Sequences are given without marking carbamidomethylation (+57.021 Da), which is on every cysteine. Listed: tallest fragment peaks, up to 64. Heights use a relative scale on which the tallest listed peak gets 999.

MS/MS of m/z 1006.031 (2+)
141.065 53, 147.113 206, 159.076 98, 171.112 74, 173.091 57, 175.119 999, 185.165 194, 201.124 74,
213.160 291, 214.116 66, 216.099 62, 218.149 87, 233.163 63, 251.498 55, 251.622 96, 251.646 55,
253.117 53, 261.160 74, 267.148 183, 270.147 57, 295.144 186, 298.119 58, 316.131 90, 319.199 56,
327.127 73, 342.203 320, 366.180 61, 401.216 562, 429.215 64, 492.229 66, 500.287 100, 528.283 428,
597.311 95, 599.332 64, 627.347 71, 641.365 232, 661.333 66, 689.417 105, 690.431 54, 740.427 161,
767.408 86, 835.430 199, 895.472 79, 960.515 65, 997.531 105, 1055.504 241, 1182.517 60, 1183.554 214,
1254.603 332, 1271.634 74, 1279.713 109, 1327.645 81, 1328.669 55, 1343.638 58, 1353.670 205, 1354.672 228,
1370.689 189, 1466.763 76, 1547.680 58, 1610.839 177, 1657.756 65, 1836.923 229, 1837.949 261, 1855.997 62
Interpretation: LVEWIVAQCGAAVGRPER
Conf.: 90%
Modifications: only the fixed ones; Explained intensity: 67%; Protein: Transgelin (TAGLN, B5FXC3); Location: 30-47; Residues whose order the peaks leave open: L1-V2, A7-R15, P16-E17
Interpreted peaks:
| m/z | ion |
|---|---|
| 175.119 | y1 |
| 401.216 | y3 |
| 1271.634 | y12 |
| 1370.689 | y13 |
| 835.430 | y15²⁺ |
| 213.160 | b2 |
| 342.203 | b3 |
| 528.283 | b4 |
| 641.365 | b5 |
| 740.427 | b6 |
| 1610.839 | b15 |
| 1836.923 | b17 |
| 597.311 | y5-NH3 |
| 767.408 | y7-NH3 |
| 895.472 | y9-NH3 |
| 1055.504 | y10-NH3 |
| 1183.554 | y11-NH3 |
| 1254.603 | y12-NH3 |
| 1353.670 | y13-NH3 |
| 1466.763 | y14-NH3 |
| 185.165 | a2 |
| 500.287 | a4 |
| 997.531 | parent-NH3²⁺ |
| 171.112 | int. VA |
| 298.119 | int. EW-H2O |
| 316.131 | int. EW |
| 429.215 | int. EWI |
| 1354.672 | y13-NH3 iso1 |

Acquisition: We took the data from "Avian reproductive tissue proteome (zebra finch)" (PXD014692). Material from Taeniopygia guttata was analysed. Digested with trypsin. Mass spectrometer Q Exactive, fragmentation HCD.